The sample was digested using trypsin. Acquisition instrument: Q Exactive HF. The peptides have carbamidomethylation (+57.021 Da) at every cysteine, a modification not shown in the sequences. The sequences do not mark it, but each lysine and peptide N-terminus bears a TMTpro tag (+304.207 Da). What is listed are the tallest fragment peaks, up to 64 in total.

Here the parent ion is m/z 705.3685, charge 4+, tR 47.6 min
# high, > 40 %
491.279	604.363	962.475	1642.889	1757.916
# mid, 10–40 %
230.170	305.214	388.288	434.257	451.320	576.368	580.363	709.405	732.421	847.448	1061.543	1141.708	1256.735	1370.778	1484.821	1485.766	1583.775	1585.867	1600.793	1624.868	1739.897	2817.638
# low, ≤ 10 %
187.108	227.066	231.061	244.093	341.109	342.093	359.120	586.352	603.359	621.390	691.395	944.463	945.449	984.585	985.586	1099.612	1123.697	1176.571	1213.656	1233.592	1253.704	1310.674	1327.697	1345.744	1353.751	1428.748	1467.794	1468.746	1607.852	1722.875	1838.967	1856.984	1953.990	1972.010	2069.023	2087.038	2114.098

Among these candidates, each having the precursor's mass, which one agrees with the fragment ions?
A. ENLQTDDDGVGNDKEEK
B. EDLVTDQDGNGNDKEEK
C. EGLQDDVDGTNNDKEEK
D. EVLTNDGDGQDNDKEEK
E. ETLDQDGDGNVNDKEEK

C, peptide EGLQDDVDGTNNDKEEK.

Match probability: 0.99
Fragment assignments:
604.36: b3+
962.48: b6+
1757.92: y10+
491.28: b2+
1642.89: y9+
732.42: b4+
1739.90: y10-H2O+
1484.82: y7+
1141.71: y4+
1370.78: y6+
451.32: y1+
1256.74: y5+
576.37: a3+
580.36: y2+
847.45: b5+
434.26: b1+
709.41: y3+
1624.87: y9-H2O+
1061.54: b7+
1585.87: y8+
305.21: whole tag
1176.57: b8+
359.12: int. QDD
945.45: b6-NH3+
1856.98: y11+
2087.04: y13+
1123.70: y4-H2O+
244.09: int. QD
1467.79: y7-NH3+
691.40: y3-H2O+
2069.02: y13-H2O+
1838.97: y11-H2O+
586.35: b3-H2O+
1353.75: y6-NH3+
1972.01: y12+
231.06: int. DD
1953.99: y12-H2O+
1233.59: b9+
944.46: b6-H2O+